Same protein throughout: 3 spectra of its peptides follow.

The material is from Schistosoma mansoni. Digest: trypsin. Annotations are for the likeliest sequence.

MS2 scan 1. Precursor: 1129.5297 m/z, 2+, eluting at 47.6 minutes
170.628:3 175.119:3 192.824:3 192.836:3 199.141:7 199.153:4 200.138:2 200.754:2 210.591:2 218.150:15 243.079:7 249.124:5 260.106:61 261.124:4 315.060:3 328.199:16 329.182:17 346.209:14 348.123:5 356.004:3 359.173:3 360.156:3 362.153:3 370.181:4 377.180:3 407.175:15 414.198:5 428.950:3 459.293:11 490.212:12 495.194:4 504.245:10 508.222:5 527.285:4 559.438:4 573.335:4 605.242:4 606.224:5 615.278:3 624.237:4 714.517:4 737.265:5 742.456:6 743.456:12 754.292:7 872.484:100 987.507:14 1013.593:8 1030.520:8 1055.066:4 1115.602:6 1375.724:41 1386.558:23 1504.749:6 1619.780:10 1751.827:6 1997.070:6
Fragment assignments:
200.138 y(2)-H2O+
218.150 y(2)+
243.079 b(2)-NH3+
249.124 internal-FT
260.106 b(2)+
261.124 internal-PY
328.199 y(3)-H2O+
329.182 y(3)-NH3+
346.209 y(3)+
348.123 internal-TMD
359.173 internal-QFT-H2O
377.180 internal-QFT
407.175 b(3)+
414.198 internal-PTTN
459.293 y(4)+
490.212 b(4)-H2O+
495.194 internal-FTMD
504.245 internal-PYKD
508.222 b(4)+
527.285 internal-PTTNI
573.335 y(5)+
737.265 b(6)-NH3+
754.292 b(6)+
872.484 y(8)+
987.507 y(9)+
1115.602 y(10)+
1375.724 y(12)+
1386.558 b(11)+
1504.749 y(13)+
1619.780 y(14)+
Candidates, best first:
- MQFTMDEPYKDPTTNIQAK	near certain, 99%

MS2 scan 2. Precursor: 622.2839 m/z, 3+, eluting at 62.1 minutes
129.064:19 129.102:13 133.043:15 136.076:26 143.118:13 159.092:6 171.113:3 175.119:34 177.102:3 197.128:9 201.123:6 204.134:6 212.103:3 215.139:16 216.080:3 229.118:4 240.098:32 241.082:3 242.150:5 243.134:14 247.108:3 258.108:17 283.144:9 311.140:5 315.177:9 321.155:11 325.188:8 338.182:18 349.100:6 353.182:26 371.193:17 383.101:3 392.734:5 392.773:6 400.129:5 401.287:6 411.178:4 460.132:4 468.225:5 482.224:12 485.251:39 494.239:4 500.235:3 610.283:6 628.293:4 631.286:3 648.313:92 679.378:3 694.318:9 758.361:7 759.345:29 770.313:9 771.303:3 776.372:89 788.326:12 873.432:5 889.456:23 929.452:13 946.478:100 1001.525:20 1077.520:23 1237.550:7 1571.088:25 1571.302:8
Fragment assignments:
133.043 imm. C(cam)
136.076 imm. Y
143.118 internal-GL-CO
171.113 internal-GL
175.119 y(1)+
215.139 internal-LE-CO
240.098 b(2)-H2O+
241.082 b(2)-NH3+
242.150 internal-QL
243.134 internal-LE
258.108 b(2)+
283.144 internal-YF-CO
311.140 internal-YF
321.155 y(2)-NH3+
338.182 y(2)+
349.100 internal-C(+57.02)MG
353.182 b(3)-H2O+
371.193 b(3)+
468.225 y(3)-NH3+
482.224 b(4)-H2O+
485.251 y(3)+
500.235 b(4)+
610.283 b(5)-H2O+
628.293 b(5)+
631.286 y(4)-NH3+
648.313 y(4)+
759.345 y(5)-NH3+
770.313 b(6)-H2O+
771.303 b(6)-NH3+
776.372 y(5)+
788.326 b(6)+
889.456 y(6)+
929.452 y(7)-NH3+
946.478 y(7)+
1077.520 y(8)+
1237.550 y(9)+
Candidates, best first:
- EQLEQC(+57.02)MGLQYFYR	near certain, 99%

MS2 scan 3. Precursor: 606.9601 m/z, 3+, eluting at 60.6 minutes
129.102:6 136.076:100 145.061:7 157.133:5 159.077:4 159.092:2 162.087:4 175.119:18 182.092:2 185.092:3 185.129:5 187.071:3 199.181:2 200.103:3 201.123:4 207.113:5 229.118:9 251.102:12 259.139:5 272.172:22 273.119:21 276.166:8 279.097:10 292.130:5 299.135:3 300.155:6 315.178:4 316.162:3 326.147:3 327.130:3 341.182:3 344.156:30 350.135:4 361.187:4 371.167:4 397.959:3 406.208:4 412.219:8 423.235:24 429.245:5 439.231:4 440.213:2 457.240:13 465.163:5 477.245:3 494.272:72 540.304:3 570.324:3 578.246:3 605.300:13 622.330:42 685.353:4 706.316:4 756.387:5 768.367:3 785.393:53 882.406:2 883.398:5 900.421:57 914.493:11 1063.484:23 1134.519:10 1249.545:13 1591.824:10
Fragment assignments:
136.076 imm. Y
145.061 b(2)+
157.133 internal-AI-CO
159.077 internal-DA-CO
175.119 y(1)+
185.129 internal-AI
187.071 internal-DA
200.103 internal-QA
201.123 internal-LD-CO
229.118 internal-LD
251.102 internal-YD-CO
259.139 y(2)-NH3+
273.119 b(3)+
276.166 y(2)+
279.097 internal-YD
292.130 internal-YQ
300.155 internal-LDA
316.162 a(4)+
326.147 b(4)-H2O+
327.130 b(4)-NH3+
344.156 b(4)+
350.135 internal-DAY
406.208 y(3)-NH3+
423.235 y(3)+
429.245 a(5)+
439.231 b(5)-H2O+
440.213 b(5)-NH3+
457.240 b(5)+
465.163 internal-DAYD
477.245 y(4)-NH3+
494.272 y(4)+
570.324 b(6)+
605.300 y(5)-NH3+
622.330 y(5)+
685.353 b(7)+
756.387 b(8)+
768.367 y(6)-NH3+
785.393 y(6)+
882.406 y(7)-H2O+
883.398 y(7)-NH3+
900.421 y(7)+
1063.484 y(8)+
1134.519 y(9)+
1249.545 y(10)+
Candidates, best first:
- SGQAILDAYDYQAFTR	near certain, 99%

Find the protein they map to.
Spectrin alpha chain (A0A5K4F8H0).